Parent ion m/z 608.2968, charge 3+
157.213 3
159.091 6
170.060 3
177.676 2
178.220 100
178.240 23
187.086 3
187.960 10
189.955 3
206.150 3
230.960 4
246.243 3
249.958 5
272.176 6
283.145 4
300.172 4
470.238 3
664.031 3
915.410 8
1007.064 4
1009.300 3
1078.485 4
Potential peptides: {"LWQGIFYC[Carbamidomethyl]VWHADK": "probable, 90%"}
Modifications: carbamidomethylation on C8; Formula: C88H119N21O20S; Calculated mass: 1821.8661 Da; Mass error: +1.4 ppm; Intensity explained: 15%; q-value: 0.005; Measured neutral mass: 1821.869 Da; Residues the ladder does not order: L1-W2, Q3-F6, C8-W10, H11-K14
Annotation: y4 = 470.24, y7 = 915.41, y8 = 1078.49, b2 = 300.17, a2 = 272.18, imm W = 159.09

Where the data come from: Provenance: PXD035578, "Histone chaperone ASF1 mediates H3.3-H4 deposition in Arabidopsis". Species sampled: Arabidopsis thaliana. Experimental condition: strain: Col-0; method: IP-MS, 140 min gradient, Orbitrap. Digestion protease: trypsin. Frag. method: HCD.